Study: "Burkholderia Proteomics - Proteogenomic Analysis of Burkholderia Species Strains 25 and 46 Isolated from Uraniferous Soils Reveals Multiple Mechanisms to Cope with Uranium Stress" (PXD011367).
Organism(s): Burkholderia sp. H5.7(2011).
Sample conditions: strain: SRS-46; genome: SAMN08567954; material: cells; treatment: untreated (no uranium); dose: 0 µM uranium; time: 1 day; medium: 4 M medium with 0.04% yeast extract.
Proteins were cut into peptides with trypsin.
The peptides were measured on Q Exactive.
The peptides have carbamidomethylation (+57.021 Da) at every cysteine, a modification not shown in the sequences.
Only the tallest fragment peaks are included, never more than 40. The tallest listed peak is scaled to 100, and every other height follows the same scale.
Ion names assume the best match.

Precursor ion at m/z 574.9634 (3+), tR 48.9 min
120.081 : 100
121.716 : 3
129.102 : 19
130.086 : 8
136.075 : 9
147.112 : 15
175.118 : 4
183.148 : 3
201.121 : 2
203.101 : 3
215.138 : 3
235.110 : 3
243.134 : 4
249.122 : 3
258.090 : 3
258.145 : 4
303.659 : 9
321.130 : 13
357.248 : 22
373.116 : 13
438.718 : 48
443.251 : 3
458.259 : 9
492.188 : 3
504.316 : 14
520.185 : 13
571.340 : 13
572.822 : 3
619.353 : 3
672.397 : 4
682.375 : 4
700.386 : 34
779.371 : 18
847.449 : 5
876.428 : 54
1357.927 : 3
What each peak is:
imm. F: 120.081
y7: 876.428
y7(2+): 438.718
b6: 700.386
y3: 357.248
y1-H2O: 129.102
y6: 779.371
y1: 147.112
y4: 504.316
internal PCD: 373.116
internal FPCD: 520.185
b5: 571.340
b4: 458.259
y1-NH3: 130.086
b7: 847.449
b2: 258.145
internal LE: 243.134
b6-H2O: 682.375
internal ESLL: 443.251
internal LE-CO: 215.138
internal PC: 258.090
internal SL: 201.121
Rank 1: KESLLEFPCDFPIK, confident
PTMs: only the fixed ones; Chemical formula: C80H123N17O23S; Monoisotopic mass: 1721.8698 Da; Error: -0.9 ppm; Explained intensity: 86%; Cleavages seen: 9 of 13; Precursor neutral mass: 1721.868 Da